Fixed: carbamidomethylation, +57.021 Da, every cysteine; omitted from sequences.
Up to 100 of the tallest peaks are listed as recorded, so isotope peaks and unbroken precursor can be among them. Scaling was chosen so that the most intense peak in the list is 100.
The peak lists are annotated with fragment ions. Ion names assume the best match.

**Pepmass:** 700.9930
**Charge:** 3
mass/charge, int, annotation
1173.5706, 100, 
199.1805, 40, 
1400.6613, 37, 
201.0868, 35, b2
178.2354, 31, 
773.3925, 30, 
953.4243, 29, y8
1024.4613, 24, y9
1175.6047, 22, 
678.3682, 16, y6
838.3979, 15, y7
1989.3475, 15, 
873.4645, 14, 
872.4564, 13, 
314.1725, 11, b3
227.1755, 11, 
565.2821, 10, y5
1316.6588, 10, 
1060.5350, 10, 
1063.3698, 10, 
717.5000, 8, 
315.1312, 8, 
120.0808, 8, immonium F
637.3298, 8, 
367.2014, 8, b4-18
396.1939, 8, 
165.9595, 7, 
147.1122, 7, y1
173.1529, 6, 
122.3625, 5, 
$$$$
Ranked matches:
1) EALAEFLDSTADCLESTTK: 0.90
Modified residues: only the fixed ones | Theoretical neutral mass: 2099.9569 Da | Precursor error: +0.1 ppm | Protein match: Protein virilizer (LOC113498227, A0A7E5W057) | Location: 1582-1600 | Organism: Trichoplusia ni | Observed mass: 2099.957 Da | Stretches of unproven order: E1-A2, A4-T10, E15-T18

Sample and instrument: Organisms in this study: Spodoptera frugiperda and Trichoplusia ni. Experimental condition: strain: High Five; material: cells; extract: tryptic peptides, high pH reversed-phase prefractionated; method: MaxQuant Andromeda peak list, HCD FTMS. Digestion enzyme: trypsin. Fragment m/z values are singly charged equivalents where a charge could be assigned, and as recorded otherwise.